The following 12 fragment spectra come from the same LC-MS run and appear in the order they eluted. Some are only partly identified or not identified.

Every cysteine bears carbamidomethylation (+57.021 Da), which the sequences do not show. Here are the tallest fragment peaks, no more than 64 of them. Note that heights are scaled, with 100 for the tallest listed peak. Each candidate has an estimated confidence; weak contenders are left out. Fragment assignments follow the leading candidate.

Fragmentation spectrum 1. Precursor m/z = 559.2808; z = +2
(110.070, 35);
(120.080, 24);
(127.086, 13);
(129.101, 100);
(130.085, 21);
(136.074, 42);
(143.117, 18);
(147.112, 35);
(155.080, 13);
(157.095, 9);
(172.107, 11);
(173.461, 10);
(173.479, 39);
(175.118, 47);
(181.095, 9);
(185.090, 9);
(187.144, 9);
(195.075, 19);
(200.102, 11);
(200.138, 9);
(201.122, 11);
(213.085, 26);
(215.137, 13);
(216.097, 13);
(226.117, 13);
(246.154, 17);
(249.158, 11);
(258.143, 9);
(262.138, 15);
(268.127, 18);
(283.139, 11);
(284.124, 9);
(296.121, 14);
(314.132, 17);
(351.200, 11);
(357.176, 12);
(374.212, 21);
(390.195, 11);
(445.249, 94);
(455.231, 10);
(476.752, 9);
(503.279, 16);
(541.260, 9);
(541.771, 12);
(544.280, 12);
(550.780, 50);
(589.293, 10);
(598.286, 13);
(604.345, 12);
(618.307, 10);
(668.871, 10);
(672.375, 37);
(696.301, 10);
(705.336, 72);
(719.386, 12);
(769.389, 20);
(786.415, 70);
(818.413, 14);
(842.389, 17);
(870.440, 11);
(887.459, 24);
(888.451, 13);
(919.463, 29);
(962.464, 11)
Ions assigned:
y1 +R: 175.12
y2 +A: 246.15
y3 +Q: 374.21
y4 +A: 445.25
y6 +NI: 672.38
y7 +N: 786.42
y8 +T: 887.46
y7-17: 769.39
y8-17: 870.44
b2-18: 213.09
b3-18: 314.13
Candidate sequences:
- (ac)-STTNNIAQAR - 90%
Modified residues: acetylation on the N-terminus

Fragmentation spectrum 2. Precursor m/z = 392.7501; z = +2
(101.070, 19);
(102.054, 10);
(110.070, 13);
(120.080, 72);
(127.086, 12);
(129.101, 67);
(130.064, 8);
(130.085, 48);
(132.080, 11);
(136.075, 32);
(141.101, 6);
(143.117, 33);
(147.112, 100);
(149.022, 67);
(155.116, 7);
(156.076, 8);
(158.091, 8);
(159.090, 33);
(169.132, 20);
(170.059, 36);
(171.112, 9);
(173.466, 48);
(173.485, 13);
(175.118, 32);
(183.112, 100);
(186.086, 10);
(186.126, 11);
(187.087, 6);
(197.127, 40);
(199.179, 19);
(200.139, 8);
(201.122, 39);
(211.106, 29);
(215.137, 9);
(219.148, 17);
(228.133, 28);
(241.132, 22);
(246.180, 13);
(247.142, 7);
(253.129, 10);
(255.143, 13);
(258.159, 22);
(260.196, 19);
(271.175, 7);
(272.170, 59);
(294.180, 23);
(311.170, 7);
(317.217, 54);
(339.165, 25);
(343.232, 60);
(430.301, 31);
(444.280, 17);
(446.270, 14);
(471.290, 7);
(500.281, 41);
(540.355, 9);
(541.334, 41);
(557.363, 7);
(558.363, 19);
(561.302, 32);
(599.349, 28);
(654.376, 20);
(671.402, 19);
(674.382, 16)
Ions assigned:
y1 +K: 147.11
y2 +V: 246.18
y3 +P: 343.23
y4 +T: 444.28
y5 +L: 557.36
y6 +N: 671.40
b2 +LN: 228.13
y1-18: 129.10
y1-17: 130.09
y6-17: 654.38
b2-17: 211.11
a2: 200.14
Candidate sequences:
- LNLTPVK - 95%
Modified residues: none

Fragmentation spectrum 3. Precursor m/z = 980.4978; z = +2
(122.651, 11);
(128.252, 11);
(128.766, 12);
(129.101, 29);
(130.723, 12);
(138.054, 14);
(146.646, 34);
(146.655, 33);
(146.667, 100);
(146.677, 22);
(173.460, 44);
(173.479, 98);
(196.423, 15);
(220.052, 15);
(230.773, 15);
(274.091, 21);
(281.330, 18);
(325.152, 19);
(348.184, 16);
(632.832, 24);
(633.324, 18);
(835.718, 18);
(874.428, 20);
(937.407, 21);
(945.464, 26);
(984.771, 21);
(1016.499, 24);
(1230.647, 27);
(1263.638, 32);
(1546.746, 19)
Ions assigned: -
Candidate sequences: no reliable match

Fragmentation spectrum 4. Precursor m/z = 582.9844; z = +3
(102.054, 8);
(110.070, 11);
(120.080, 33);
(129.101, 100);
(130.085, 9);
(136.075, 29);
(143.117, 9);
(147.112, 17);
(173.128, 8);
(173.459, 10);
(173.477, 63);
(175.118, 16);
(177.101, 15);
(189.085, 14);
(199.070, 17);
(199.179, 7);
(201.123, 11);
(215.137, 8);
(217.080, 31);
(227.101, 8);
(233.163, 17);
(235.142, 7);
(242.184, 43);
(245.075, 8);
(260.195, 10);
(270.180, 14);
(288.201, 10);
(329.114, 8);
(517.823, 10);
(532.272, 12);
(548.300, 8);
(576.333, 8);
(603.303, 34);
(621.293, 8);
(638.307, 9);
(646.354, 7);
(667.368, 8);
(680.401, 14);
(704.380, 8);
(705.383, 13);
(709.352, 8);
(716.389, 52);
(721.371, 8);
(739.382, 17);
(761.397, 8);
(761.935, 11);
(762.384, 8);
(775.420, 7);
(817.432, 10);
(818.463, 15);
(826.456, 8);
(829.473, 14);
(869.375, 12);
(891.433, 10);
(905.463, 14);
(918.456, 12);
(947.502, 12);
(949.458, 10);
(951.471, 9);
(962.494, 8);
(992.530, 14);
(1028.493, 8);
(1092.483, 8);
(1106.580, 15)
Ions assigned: -
Candidate sequences: no confident match

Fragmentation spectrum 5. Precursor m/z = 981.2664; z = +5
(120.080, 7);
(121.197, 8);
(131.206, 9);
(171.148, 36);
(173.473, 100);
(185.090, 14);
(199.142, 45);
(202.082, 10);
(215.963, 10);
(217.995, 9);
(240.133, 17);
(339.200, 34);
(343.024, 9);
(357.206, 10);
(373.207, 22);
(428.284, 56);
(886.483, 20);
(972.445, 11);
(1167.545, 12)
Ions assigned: -
Candidate sequences: not identified

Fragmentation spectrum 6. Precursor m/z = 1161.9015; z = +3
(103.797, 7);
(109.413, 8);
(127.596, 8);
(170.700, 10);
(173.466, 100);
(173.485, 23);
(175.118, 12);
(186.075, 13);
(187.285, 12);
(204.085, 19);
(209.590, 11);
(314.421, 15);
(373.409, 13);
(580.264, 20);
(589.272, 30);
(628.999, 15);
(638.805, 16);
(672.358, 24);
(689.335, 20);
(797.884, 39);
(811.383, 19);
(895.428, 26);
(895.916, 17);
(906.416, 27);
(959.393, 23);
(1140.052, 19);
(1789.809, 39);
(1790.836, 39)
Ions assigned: -
Candidate sequences: unidentified

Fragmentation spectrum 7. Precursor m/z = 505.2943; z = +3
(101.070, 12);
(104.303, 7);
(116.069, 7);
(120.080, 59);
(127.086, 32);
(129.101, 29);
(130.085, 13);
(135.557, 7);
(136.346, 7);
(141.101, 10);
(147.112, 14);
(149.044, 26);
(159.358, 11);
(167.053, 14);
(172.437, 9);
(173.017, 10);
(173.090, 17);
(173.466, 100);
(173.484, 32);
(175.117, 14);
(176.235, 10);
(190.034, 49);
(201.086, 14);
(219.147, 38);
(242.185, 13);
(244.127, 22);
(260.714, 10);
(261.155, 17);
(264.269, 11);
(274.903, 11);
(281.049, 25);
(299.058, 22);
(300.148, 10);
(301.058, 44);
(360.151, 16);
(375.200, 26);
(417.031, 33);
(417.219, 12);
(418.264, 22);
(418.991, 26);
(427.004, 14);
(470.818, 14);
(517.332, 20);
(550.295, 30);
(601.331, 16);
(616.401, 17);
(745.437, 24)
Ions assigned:
y1 +K: 147.11
y4 +SAL: 418.26
y5 +V: 517.33
y6 +V: 616.40
y7 +E: 745.44
b2 +LK: 242.19
b5 +FPD: 601.33
y1-18: 129.10
y1-17: 130.09
F immonium: 120.08
Candidate sequences:
- LKFPDPAEVVSALK - 95%
Modified residues: none

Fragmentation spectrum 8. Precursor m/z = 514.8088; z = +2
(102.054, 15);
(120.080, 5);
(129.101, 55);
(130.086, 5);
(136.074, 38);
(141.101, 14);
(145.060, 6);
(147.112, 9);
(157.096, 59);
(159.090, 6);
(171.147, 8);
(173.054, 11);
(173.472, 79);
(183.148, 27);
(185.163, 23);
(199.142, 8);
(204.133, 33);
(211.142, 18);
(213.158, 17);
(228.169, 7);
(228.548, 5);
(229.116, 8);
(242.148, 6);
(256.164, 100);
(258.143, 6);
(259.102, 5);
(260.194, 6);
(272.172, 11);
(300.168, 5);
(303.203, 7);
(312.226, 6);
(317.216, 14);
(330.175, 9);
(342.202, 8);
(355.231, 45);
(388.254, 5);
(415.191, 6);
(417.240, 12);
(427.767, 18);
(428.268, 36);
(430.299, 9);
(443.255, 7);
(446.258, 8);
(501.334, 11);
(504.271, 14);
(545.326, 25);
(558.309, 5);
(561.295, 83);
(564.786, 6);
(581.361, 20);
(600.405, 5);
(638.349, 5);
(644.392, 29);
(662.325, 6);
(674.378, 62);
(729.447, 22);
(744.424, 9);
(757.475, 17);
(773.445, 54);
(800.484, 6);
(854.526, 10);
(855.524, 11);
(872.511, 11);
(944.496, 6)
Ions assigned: -
Candidate sequences: not identified
Part of the spectrum fits: KLEPIYAEVAGLLK, 3+, precursor 515.31. Ions: y1 147.11, y4 430.30, y6 600.41, y7 729.45, b6 744.42, y8 800.48

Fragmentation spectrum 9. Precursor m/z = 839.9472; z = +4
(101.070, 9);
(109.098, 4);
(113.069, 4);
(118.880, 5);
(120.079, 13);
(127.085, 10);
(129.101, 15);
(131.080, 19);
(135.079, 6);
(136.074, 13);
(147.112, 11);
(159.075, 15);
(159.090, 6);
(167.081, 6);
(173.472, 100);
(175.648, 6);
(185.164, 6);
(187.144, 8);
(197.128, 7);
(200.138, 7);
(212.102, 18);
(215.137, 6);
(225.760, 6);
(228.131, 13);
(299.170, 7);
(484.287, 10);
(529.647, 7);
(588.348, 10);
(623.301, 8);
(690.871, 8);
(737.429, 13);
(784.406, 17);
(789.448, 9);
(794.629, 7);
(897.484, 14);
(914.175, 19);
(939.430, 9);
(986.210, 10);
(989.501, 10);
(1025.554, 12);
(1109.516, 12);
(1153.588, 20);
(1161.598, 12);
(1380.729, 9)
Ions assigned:
y1 +K: 147.11
y4 +THV: 484.29
y6 +NW: 784.41
y7 +I: 897.48
y8 +Q: 1025.55
y9 +Q: 1153.59
y11 +NL: 1380.73
y11^2: 690.87
b2 +AS: 159.08
y1-18: 129.10
b3-18: 212.10
a2: 131.08
int. GQL: 299.17
Q immonium: 101.07
W immonium: 159.09
Candidate sequences:
- ASAGDSEPQSRPVLIVGQLANLQQINWTHVK - 60%

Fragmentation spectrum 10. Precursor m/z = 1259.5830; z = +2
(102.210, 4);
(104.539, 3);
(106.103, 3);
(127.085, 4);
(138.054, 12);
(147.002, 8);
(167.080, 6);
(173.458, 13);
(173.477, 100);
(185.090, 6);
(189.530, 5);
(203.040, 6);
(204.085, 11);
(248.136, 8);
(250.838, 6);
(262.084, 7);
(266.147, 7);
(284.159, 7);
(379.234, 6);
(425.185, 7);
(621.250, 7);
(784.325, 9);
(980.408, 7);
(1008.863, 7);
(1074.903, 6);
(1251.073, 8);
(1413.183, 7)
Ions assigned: -
Candidate sequences: no peptide assigned

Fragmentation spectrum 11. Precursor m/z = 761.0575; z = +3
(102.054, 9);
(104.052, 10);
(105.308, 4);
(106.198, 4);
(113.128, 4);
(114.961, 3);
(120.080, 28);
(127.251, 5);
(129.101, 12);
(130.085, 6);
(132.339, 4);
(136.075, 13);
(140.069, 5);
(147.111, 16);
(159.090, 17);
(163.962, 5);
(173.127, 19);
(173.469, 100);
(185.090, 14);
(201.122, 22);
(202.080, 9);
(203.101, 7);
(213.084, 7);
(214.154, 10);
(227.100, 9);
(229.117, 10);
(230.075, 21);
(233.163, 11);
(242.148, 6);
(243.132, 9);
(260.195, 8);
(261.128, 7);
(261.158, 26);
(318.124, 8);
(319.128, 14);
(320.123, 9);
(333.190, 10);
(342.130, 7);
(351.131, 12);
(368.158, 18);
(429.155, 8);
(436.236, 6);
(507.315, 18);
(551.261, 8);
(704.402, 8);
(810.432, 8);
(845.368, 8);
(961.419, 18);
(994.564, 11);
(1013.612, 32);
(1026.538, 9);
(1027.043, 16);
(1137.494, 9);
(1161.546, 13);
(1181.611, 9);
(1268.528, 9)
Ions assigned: -
Candidate sequences: unassigned

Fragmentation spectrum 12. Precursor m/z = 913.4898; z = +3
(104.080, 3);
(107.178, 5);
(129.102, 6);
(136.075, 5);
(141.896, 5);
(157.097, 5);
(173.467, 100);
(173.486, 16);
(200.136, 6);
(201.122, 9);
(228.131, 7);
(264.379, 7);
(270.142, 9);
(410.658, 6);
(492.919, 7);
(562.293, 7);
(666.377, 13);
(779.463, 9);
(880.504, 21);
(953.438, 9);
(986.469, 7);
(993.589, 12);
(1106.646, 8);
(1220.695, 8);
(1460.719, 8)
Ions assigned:
y6: 666.38
y7 +L: 779.46
y8 +T: 880.50
y9 +L: 993.59
b2 +VT: 201.12
y1-18: 129.10
b3-18: 270.14
Y immonium: 136.08
Candidate sequences:
- VTSVTEMVDENTLVNILTLGSLVYK - 60%

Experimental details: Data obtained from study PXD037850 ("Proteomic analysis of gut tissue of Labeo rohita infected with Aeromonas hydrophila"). The analysed material came from Labeo rohita. Sample details: material: intestine tissue; treatment: vehicle (PBS injection); time: 48 hours post infection. The proteins were cleaved with trypsin. Acquired on Orbitrap Fusion with HCD.